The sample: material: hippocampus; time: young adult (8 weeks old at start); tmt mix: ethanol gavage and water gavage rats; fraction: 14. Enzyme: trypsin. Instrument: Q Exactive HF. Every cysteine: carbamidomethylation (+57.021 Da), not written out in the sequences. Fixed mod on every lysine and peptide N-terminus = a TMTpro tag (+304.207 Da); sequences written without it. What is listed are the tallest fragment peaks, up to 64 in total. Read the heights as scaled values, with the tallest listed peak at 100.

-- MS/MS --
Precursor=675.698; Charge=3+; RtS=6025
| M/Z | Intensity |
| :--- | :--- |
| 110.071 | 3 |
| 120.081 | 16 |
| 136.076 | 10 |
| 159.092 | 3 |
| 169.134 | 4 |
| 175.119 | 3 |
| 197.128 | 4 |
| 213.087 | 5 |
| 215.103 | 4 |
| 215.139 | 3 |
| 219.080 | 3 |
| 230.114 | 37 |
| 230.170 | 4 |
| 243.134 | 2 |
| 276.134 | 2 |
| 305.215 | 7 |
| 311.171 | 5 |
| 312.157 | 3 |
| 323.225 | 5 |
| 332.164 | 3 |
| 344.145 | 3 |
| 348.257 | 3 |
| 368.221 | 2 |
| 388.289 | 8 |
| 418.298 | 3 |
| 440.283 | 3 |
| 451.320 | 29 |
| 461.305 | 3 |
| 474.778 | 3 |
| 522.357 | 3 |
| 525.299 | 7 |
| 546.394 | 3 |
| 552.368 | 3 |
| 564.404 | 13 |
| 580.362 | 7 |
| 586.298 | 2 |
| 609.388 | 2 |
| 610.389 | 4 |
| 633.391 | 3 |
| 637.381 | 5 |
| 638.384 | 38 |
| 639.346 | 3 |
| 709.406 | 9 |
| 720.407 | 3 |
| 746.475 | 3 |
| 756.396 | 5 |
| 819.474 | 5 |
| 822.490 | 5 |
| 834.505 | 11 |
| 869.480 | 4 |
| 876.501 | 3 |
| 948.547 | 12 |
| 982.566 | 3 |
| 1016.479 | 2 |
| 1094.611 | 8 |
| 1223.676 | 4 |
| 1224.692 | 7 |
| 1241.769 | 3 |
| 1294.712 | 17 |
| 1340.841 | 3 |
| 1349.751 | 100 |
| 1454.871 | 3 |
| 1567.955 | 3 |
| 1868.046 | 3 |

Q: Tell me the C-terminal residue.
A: The residue is asparagine (N).

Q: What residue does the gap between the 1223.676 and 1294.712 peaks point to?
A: Gap of 71.036 observed, consistent with residue mass 71.037 for alanine (A).

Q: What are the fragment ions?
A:
Imm-F	120.081
Imm-Y	136.076
y2-NH3	213.087
y2	230.114
whole tag	305.215
int. PVN	311.171
int. AM(ox)L	332.164
a1	440.283
b2	525.299
int. PVNFQ	586.298
a3	610.389
b3	638.384
b5	834.505
b6	948.547
b8	1223.676
b9	1294.712

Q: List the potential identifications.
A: YGLPVNFQAM(ox)LLQPN
Match confidence: 0.99
Close rivals: none close

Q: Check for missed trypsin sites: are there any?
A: No missed cleavages.

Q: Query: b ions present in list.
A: b2, b3, b5, b6, b8 and b9.

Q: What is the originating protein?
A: V-type proton ATPase subunit C 1 (Atp6v1c1, Q5FVI6), residues 310 to 324 (other genes whose proteins hold it: 1).

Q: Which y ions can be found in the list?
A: y2.